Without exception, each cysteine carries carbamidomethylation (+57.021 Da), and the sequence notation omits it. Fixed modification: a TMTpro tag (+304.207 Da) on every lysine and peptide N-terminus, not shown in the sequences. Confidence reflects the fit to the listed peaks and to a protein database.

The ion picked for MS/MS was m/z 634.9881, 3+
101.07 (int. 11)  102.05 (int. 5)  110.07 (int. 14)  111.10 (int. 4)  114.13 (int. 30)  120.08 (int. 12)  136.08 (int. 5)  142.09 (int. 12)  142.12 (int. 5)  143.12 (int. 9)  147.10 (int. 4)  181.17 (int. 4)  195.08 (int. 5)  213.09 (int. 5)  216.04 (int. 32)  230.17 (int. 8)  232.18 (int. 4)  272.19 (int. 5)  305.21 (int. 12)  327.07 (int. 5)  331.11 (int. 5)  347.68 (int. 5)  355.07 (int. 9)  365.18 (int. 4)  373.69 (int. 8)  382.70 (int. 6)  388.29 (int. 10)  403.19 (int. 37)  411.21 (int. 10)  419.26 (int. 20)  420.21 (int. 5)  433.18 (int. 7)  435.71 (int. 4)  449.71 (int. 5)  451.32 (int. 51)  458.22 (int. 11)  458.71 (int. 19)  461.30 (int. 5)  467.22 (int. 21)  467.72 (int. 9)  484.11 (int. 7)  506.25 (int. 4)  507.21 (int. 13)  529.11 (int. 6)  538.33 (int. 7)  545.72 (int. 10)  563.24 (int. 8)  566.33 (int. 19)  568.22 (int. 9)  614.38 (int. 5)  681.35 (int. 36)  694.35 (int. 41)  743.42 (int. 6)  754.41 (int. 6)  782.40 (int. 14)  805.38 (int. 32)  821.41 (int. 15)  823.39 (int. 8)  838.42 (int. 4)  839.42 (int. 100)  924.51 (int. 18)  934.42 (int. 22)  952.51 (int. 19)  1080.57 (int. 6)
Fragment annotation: 101.07 [imm. Q], 102.05 [imm. E], 120.08 [imm. F], 136.08 [imm. Y], 216.04 [imm. Y(ph)], 305.21 [whole tag], 347.68 [y2++], 403.19 [y3-H2O++], 419.26 [b1], 451.32 [y1], 467.22 [y4-H2O++], 467.72 [y4-NH3++], 538.33 [a2], 566.33 [b2], 681.35 [b3], 694.35 [y2], 754.41 [a4], 782.40 [b4], 805.38 [y3-H2O], 821.41 [b5-H2O], 823.39 [y3], 839.42 [b5], 924.51 [a6], 934.42 [y4-NH3], 952.51 [b6], 1080.57 [b7]
Sequence: NFDTGLQEY(ph)K
ID confidence: confident
PTMs: phosphorylation on Y9 | Precursor error: +0.2 ppm | Explained intensity: 66% | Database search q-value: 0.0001 | Observed mass: 1901.942 Da | Residues the ladder does not order: none

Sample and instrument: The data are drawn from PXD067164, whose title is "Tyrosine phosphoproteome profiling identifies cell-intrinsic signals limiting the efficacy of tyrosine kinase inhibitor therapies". The sample originates from Homo sapiens. Sample conditions: material: cultured cancer cells; medium: RPMI-1640 with 10% FBS; extract: phosphotyrosine peptide immunoprecipitation then Fe-NTA enrichment. Peptides were produced with trypsin as the protease. The measurements used Orbitrap Exploris 480 as the mass spectrometer and HCD for fragmentation.